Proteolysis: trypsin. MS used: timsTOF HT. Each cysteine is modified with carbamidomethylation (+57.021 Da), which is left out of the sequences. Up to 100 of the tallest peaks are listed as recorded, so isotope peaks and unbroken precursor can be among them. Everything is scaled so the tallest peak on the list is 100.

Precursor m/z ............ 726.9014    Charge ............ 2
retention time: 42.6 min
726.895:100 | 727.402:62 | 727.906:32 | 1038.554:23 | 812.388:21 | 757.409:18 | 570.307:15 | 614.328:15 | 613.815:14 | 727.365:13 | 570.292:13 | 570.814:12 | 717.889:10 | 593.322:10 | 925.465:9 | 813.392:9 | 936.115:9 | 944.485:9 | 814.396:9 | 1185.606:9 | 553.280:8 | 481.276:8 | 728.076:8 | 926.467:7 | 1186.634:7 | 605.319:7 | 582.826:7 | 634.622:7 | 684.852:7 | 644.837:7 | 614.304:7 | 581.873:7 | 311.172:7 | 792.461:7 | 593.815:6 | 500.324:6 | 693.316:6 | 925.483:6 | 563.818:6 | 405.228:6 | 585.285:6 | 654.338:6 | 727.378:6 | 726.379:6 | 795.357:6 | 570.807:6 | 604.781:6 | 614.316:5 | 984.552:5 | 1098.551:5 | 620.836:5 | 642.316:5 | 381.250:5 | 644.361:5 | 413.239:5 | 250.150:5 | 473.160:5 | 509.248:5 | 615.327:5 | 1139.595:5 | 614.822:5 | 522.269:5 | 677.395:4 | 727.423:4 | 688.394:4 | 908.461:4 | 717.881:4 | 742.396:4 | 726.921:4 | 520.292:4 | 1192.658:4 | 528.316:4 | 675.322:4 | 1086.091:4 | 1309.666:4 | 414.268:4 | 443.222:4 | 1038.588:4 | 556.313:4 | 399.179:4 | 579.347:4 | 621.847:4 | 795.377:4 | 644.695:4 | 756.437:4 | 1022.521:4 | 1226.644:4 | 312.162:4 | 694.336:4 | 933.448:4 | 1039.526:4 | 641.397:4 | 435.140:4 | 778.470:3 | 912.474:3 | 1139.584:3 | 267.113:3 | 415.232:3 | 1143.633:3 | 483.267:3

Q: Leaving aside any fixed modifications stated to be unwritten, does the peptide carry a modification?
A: None to report.

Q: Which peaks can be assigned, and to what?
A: 675.322 [y(6)], 812.388 [y(7)], 925.465 [y(8)], 1038.554 [y(9)], 1185.606 [y(10)], 593.322 [y(10) 2+], 415.232 [b(4)], 528.316 [b(5)], 641.397 [b(6)], 778.470 [b(7)], 1022.521 [b(9)], 1192.658 [b(11)], 795.357 [y(7)-NH3], 908.461 [y(8)-NH3], 250.150 [b(3)-H2O], 644.837 [b(12)-H2O 2+], 500.324 [a(5)], 717.889 [parent-H2O 2+], 726.895 [parent 2+], 813.392 [y(7) iso1], 814.396 [y(7) iso2], 926.467 [y(8) iso1]

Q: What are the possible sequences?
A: GPIFILHDEGINK - 99%